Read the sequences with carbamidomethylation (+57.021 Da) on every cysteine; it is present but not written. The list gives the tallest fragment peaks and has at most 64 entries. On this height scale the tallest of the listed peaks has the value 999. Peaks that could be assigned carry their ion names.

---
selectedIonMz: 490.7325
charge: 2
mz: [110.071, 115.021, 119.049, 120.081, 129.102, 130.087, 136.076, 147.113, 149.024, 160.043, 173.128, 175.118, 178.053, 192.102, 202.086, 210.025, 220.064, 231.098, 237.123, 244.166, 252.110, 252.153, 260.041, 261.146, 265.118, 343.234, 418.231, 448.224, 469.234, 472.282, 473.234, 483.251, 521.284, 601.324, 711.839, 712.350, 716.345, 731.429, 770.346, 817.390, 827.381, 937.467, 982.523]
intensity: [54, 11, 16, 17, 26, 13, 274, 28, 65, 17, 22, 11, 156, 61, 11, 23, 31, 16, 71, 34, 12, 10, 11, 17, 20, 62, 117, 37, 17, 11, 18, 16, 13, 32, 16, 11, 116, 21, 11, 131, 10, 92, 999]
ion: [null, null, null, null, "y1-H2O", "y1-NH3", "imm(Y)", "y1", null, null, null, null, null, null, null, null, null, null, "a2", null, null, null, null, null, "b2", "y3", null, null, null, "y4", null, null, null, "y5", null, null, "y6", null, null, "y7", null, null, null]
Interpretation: YTDEEPVK (prob. 99%)
Mods: none
Elemental formula: C43H65N9O17
Calculated mass: 979.4498 Da
Error: +0.6 ppm
Intensity explained: 28%
Bonds covered: 6 of 7
Protein match: Heterogeneous nuclear ribonucleoprotein D-like (HNRNPDL, O14979)
Taxon: Homo sapiens
Precursor neutral mass: 979.450 Da
Cleavage: one end was not made by the enzyme

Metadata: Organism of origin: Homo sapiens. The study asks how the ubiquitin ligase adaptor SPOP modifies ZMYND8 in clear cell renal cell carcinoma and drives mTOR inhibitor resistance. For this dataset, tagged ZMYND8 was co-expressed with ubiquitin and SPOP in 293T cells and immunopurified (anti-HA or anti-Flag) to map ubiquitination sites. Sample conditions: strain: HEK293T; material: cell lysate immunoprecipitate; genotype: overexpression of tagged ZMYND8, ubiquitin and SPOP. Digested with trypsin. Mass spectrometer used: LTQ Orbitrap Elite. Fragments with a clear isotope pattern were recalculated as singly charged ions.